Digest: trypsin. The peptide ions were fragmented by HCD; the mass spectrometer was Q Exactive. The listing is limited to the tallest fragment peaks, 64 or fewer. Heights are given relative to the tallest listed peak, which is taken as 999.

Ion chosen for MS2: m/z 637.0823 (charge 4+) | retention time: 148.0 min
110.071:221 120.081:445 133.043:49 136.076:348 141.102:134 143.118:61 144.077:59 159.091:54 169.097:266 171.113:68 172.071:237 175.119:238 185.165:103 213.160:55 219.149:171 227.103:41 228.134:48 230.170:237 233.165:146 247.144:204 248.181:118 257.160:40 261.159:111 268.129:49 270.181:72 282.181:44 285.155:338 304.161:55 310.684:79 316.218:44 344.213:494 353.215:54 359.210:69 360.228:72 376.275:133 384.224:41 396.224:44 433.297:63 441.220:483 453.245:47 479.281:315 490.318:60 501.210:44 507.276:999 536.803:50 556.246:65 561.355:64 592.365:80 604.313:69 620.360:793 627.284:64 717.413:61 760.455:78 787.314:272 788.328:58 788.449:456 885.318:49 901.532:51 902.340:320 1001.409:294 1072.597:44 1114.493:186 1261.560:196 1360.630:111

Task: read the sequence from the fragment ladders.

The precursor m/z of 637.0823 at charge 4+ translates to a neutral mass of 2544.300 Da.

y series, C-terminal residue first, counted from water plus a proton (19.018):
y1 175.119: +156.101 = R
y2 304.161: +129.042 = E
y3 441.220: +137.059 = H
y4 556.246: +115.026 = D
y5 627.284: +71.038 = A
y6 787.314: +160.030 = C(+57.02)
y7 902.340: +115.026 = D
y8 1001.409: +99.069 = V
y9 1114.493: +113.084 = L/I
y10 1261.560: +147.067 = F
y11 1360.630: +99.070 = V
From the final y ion to the full peptide (MH+): 1184.68 = an unassigned stretch

b fragments, read from the N-terminus, starting with one proton (1.007):
b1 344.213: +343.206 = N with the terminal +229.16
b2 507.276: +163.063 = Y
b3 620.360: +113.084 = L/I
b4 717.413: +97.053 = P
b5 788.449: +71.036 = A
b6 901.532: +113.083 = L/I
b8 1072.597: +171.065 = possibly G + N

Given the precursor mass, the b ion at 1072.597 and the y ion at 1360.630 break bonds that are 113.09 apart: L/I

Result: (+229.16)-NYLPAL<171.065>LVFLVDC(+57.02)ADHER, incomplete where a mass is shown. Each L may be isoleucine.

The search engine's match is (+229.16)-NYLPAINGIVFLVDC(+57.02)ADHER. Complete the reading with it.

NG weighs 171.064, for the gap of 171.065.
The whole peptide comes to 2544.300 Da, against 2544.300 measured.

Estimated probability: 99%
Fragment matches: imm. H at 110.071 | imm. F at 120.081 | imm. C(cam) at 133.043 | imm. Y at 136.076 | internal PA-CO at 141.102 | internal GI-CO at 143.118 | internal NG-CO at 144.077 | internal PA at 169.097 | internal GI at 171.113 | internal NG at 172.071 | y1 at 175.119 | internal IV-CO at 185.165 | internal IV at 213.160 | internal VF-CO at 219.149 | internal IN at 228.134 | cleaved tag at 230.170 | internal FL-CO at 233.165 | internal VF at 247.144 | internal FL at 261.159 | internal GIV at 270.181 | internal LPA at 282.181 | internal ING at 285.155 | y2 at 304.161 | a1 at 316.218 | b1 at 344.213 | internal IVF at 360.228 | internal NGIV at 384.224 | internal PAIN at 396.224 | y3 at 441.220 | internal PAING at 453.245 | a2 at 479.281 | y8++ at 501.210 | b2 at 507.276 | y4 at 556.246 | a3 at 592.365 | b3 at 620.360 | y5 at 627.284 | b4 at 717.413 | a5 at 760.455 | y6 at 787.314 | b5 at 788.449 | y7-NH3 at 885.318 | b6 at 901.532 | y7 at 902.340 | y8 at 1001.409 | b8 at 1072.597 | y9 at 1114.493 | y10 at 1261.560 | y11 at 1360.630